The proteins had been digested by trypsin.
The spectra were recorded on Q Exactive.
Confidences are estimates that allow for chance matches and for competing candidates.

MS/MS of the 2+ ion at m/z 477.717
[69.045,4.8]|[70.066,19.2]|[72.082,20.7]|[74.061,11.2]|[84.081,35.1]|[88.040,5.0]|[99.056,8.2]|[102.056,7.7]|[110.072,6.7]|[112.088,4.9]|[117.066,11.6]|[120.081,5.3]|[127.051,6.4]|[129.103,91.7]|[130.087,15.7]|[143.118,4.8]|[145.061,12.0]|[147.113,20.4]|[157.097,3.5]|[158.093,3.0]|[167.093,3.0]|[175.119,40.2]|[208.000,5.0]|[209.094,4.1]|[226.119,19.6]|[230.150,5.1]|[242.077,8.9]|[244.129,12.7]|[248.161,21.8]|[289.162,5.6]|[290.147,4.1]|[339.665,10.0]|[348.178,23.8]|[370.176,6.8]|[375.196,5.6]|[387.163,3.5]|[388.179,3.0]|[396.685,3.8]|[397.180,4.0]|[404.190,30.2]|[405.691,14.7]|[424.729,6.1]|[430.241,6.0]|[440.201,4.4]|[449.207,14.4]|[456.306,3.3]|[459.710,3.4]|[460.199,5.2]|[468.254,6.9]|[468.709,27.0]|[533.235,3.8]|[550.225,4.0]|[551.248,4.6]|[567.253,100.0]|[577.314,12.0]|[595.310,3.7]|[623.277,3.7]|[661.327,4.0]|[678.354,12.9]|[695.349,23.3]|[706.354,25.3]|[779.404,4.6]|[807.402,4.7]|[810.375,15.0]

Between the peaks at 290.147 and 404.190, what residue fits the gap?
Peak-to-peak difference 114.043; matches asparagine (N), residue mass 114.043.

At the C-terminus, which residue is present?
Arginine [R].

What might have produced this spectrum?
{"GSDKYNDR": "99%"}

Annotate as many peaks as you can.
175.12 → y1
290.15 → y2
404.19 → y3
567.25 → y4
695.35 → y5
348.18 → y5^2
810.38 → y6
405.69 → y6^2
449.21 → y7^2
145.06 → b2
388.18 → b4
551.25 → b5
158.09 → y1-NH3
387.16 → y3-NH3
550.23 → y4-NH3
339.67 → y5-NH3^2
396.69 → y6-H2O^2
397.18 → y6-NH3^2
440.20 → y7-H2O^2
127.05 → b2-H2O
242.08 → b3-H2O
370.18 → b4-H2O
533.24 → b5-H2O
117.07 → a2
468.71 → parent-H2O^2
244.13 → internal DK
84.08 → imm(K-NH3)
88.04 → imm(D)
112.09 → imm(R-NH3)

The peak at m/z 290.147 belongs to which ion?
The ion at m/z 290.147 is y2, corresponding to the last 2 residues (DR), charge 1+.

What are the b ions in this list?
b2, b4 and b5.

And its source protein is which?
Membrane protein (VL15_26790, A0A0J5WMJ2, Burkholderia cepacia), residues 142 to 149 (other genes whose proteins hold it: 6).

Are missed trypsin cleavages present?
The sequence shows 1: after K4.